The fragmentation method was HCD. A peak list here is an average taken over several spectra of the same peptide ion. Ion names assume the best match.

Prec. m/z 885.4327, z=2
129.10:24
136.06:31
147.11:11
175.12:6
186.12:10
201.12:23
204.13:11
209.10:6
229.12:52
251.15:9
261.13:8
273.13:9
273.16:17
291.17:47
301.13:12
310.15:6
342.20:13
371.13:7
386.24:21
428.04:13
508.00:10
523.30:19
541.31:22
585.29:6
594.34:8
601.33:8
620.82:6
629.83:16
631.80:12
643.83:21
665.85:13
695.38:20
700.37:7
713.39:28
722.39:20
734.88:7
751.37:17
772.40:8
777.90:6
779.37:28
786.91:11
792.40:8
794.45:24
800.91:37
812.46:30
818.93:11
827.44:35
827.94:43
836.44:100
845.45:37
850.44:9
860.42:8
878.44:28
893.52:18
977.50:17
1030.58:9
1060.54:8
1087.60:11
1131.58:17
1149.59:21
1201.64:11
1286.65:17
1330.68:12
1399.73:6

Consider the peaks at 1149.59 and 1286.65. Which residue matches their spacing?
Between the peaks lies a gap of 137.06, matching histidine (H), for which the residue mass is 137.06.

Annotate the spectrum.
147.11 y1; 204.13 y2; 371.13 y3; 229.12 b2; 342.20 b3; 585.29 b5; 779.37 b7; 878.44 b8; 977.50 b9; 1149.59 b11; 1286.65 b12; 643.83 b12^2; 1399.73 b13; 700.37 b13^2; 129.10 y1-H2O; 186.12 y2-H2O; 273.16 y3-H3PO4; 386.24 y4-H3PO4; 523.30 y5-H3PO4; 594.34 y6-H3PO4; 695.38 y7-H3PO4; 794.45 y8-H3PO4; 893.52 y9-H3PO4; 1030.58 y10-H3PO4; 1087.60 y11-H3PO4; 1201.64 y12-H3PO4; 601.33 y12-H3PO4^2; 1330.68 y13-H3PO4; 665.85 y13-H3PO4^2; 722.39 y14-H3PO4^2; 786.91 y15-H3PO4^2; 860.42 b8-H2O; 1060.54 b10-H2O; 1131.58 b11-H2O; 734.88 b14-H3PO4^2; 201.12 a2; 751.37 a7; 850.44 a8; 836.44 p-H3PO4^2; 209.10 internal-AH; 251.15 internal-HI; 310.15 internal-TAH

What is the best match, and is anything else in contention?
VELENGHVVTAHIS[Phospho]GK (0.99)

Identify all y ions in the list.
y1, y2 and y3.

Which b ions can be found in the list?
b2, b3, b5, b7, b8, b9, b11, b12 and b13.

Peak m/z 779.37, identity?
The peak at m/z 779.37 comes from b7, that is, the first 7 residues (VELENGH), charge 1+.